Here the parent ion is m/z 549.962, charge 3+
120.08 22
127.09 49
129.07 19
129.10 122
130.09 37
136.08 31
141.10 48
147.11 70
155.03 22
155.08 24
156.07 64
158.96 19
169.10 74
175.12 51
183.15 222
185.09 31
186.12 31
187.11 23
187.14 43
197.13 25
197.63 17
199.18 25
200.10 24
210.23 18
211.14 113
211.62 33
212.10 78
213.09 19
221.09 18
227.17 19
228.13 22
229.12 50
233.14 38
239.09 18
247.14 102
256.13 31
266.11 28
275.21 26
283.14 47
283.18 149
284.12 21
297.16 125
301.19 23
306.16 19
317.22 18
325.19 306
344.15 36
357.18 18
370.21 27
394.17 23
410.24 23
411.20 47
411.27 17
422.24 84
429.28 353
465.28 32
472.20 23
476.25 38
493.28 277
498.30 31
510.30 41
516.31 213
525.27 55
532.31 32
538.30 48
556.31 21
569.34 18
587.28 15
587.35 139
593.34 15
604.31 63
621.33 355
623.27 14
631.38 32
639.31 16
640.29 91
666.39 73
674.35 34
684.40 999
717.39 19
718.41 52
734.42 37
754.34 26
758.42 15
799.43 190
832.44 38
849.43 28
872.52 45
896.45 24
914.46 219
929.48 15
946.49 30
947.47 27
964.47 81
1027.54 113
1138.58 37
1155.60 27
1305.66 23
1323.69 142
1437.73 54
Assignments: y1 +K at 147.11, y2 +K at 275.21, y4 +PG at 429.28, y5 +S at 516.31, y6 +A at 587.35, y7 +P at 684.40, y8 +D at 799.43, y9 +D at 914.46, y10 +L at 1027.54, y11 +Q at 1155.60, y13 +PA at 1323.69, y14 +N at 1437.73, b2 +PI at 211.14, b3 +N at 325.19, b4 +P at 422.24, b5 +A at 493.28, b6 +Q at 621.33, b7 +L at 734.42, b9 +DD at 964.47, y1-H2O at 129.10, y1-NH3 at 130.09, y4-H2O at 411.27, y5-H2O at 498.30, y6-H2O at 569.34, y7-H2O at 666.39, y9-H2O at 896.45, y11-NH3 at 1138.58, b5-NH3 at 476.25, b6-NH3 at 604.31, b7-NH3 at 717.39, a2 at 183.15, a5 at 465.28, a6 at 593.34, int PG-CO at 127.09, int PA-CO at 141.10, int PG at 155.08, int PA at 169.10, int SP at 185.09, int GK at 186.12, int AQ at 200.10, int NP at 212.10, int DP at 213.09, int IN at 228.13, int LD at 229.12, int PAS at 256.13, int NPA at 283.14, int PGK at 283.18, int DPA at 284.12, int PAQ at 297.16, int LDD at 344.15, int QLD at 357.18, int SPGK at 370.21, int PAQL at 410.24, int NPAQ at 411.20, int QLDD at 472.20, int PAQLD at 525.27, int PASPGK at 538.30, int PAQLDD at 640.29
Likeliest peptide: PINPAQLDDPASPGKK (confidence 99%)
Share of listed intensity explained: 82% | Cleavages seen: 13 of 15 | Protein: YNCE-like beta-propeller domain-containing protein (NCAV_0415, A0A2K5APS5) | Residues: 495-510 | Species: Candidatus Nitrosocaldus | Measured neutral mass: 1646.864 Da | Stretches of unproven order: P1-I2, P13-G14

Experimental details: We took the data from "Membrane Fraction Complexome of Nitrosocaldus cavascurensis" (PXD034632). The material is from Candidatus Nitrosocaldus cavascurensis. Peptides were produced with trypsin as the protease. Data acquired on Q Exactive HF. These are deconvoluted peaks, so an ion of higher charge, the precursor included, can appear at its 1+ m/z.